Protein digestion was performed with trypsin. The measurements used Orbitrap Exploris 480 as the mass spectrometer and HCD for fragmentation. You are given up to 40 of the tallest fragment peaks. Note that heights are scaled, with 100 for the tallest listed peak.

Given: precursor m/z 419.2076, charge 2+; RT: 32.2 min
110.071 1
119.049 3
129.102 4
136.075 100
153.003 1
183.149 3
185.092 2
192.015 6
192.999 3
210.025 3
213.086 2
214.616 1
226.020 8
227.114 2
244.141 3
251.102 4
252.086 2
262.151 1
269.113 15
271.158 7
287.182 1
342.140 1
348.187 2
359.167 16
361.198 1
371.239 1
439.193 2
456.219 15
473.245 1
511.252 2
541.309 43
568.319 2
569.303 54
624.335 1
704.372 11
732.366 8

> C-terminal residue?
Serine, i.e. S.

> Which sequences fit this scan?
SRDPIYS
Posterior probability: 0.98

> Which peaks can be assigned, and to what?
imm(Y) 136.075, internal-DP-28 185.092, internal-DP 213.086, b2-17 227.114, b2 244.141, y2-18 251.102, y2 269.113, b3-17 342.140, b3 359.167, b4-17 439.193, b4 456.219, a5 541.309, b5 569.303, a6 704.372, b6 732.366

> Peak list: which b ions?
b2, b3, b4, b5 and b6.

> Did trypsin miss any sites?
Missed cleavage count: 1; located after R2.